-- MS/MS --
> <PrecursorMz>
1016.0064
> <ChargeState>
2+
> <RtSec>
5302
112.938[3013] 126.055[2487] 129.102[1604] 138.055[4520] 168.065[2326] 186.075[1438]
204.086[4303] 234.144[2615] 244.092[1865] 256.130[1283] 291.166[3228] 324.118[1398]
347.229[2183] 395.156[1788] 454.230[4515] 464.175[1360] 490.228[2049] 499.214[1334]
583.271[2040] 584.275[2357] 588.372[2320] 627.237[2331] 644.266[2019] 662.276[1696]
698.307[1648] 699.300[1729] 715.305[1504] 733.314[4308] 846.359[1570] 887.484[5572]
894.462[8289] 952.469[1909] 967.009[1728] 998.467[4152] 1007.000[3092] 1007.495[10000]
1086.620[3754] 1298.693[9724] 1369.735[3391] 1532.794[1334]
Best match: QDPASYAPDAKPSDLQLSK
Confidence: 99%
Chemical formula: C88H139N23O32
Explained intensity: 61%
Bond coverage: 9 of 18
Protein: Membrane protein MLC1 (MLC1, Q15049)
Organism: Homo sapiens
Measured neutral mass: 2029.998 Da
Fragment matches:
y(1)-H2O	129.10
y(2)	234.14
b(2)	244.09
internal PAS	256.13
b(3)-NH3	324.12
y(3)	347.23
b(4)-NH3	395.16
internal PASYA	490.23
b(5)	499.21
y(5)	588.37
b(6)-H2O	644.27
b(6)	662.28
b(7)-H2O	715.31
b(7)	733.31
y(8)	887.48
y(17)^2+	894.46
prec-H2O^2+	1007.00
prec-NH3^2+	1007.50
y(10)	1086.62
y(12)	1298.69
y(13)	1369.74
y(14)	1532.79

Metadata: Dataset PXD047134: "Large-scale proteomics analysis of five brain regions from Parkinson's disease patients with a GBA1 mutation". Biological source: Homo sapiens. The proteins underwent trypsin digestion. Fragment spectra were generated by HCD and measured on Q Exactive HF.